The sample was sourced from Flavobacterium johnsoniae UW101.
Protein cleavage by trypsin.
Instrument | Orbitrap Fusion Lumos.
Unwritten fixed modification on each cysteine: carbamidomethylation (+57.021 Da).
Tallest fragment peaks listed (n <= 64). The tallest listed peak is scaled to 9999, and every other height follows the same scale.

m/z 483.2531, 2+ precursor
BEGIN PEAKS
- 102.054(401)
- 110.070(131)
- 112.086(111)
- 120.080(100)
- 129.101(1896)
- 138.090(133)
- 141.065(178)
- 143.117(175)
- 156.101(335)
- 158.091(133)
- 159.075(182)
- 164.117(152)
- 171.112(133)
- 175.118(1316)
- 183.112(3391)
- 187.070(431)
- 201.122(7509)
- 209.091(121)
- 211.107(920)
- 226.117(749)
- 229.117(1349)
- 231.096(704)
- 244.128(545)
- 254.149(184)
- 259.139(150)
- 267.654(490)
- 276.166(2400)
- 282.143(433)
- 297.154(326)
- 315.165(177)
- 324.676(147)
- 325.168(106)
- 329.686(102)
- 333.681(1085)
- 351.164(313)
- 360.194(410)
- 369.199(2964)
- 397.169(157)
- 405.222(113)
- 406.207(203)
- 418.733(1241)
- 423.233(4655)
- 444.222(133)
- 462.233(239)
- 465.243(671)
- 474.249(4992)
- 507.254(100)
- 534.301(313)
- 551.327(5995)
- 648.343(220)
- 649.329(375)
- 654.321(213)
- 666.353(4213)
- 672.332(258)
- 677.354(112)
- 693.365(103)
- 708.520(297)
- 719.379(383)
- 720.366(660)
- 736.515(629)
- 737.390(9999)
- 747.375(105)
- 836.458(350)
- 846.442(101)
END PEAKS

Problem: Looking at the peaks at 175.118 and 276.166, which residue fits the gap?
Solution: The spacing comes out at 101.048. That corresponds to threonine (T), residue mass 101.048.

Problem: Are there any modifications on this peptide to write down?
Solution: Nope.

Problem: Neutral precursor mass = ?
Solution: 964.492 Da, found by subtracting 1.00728 from the m/z and multiplying the difference by 2.

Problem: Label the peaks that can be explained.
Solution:
175.118	y1 +R
276.166	y2 +T
423.233	y3 +F
551.327	y4 +K
666.353	y5 +D
333.681	y5^2
737.390	y6 +A
369.199	y6^2
836.458	y7 +V
418.733	y7^2
229.117	b2 +EV
158.091	y1-NH3
259.139	y2-NH3
405.222	y3-H2O
406.207	y3-NH3
534.301	y4-NH3
267.654	y4-NH3^2
648.343	y5-H2O
649.329	y5-NH3
324.676	y5-H2O^2
325.168	y5-NH3^2
719.379	y6-H2O
720.366	y6-NH3
360.194	y6-H2O^2
211.107	b2-H2O
282.143	b3-H2O
397.169	b4-H2O
672.332	b6-H2O
102.054	a1
201.122	a2
474.249	p-H2O^2
143.117	int(VA-CO)
159.075	int(AD-CO)
171.112	int(VA)
187.070	int(AD)
244.128	int(DK)
315.165	int(ADK)
462.233	int(ADKF)
112.086	Imm-R-NH3
120.080	Imm-F

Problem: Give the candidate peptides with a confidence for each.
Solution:
#1 EVADKFTR [0.99]

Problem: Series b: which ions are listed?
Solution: b2.